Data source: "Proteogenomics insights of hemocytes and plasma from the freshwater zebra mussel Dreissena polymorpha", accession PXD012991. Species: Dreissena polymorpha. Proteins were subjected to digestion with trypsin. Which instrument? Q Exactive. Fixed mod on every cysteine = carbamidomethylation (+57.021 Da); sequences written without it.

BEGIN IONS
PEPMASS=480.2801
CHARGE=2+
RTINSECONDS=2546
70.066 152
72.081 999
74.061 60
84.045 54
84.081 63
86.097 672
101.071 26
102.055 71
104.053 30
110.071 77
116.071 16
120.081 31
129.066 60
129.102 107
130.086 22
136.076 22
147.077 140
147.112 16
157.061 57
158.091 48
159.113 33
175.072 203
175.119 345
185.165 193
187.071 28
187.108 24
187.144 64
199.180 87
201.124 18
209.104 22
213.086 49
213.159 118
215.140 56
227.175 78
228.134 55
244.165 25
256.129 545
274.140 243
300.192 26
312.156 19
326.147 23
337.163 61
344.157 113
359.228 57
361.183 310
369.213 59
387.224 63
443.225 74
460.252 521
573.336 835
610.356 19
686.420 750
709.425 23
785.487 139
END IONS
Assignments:
y1 175.119
y3 361.183
y4 460.252
y5 573.336
y6 686.420
y7 785.487
b2 175.072
b3 274.140
b4 387.224
y1-NH3 158.091
y3-NH3 344.157
y4-NH3 443.225
b2-H2O 157.061
b3-H2O 256.129
b4-H2O 369.213
a2 147.077
a4 359.228
int SV-CO 159.113
int VI-CO 185.165
int GE 187.071
int SV 187.108
int IL-CO 199.180
int VI 213.159
int IL 227.175
int SVI 300.192
imm. V 72.081
imm. E-H2O 84.045
imm. L/I 86.097
imm. E 102.055
Top hit: SSVILVGER
Est. probability: 0.99
Other possibilities: none in contention
Calculated monoisotopic mass: 958.5447 Da
Precursor mass error: +0.9 ppm
Share of listed intensity explained: 86%
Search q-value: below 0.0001
Precursor neutral mass: 958.546 Da
Residues whose order the peaks leave open: G7-E8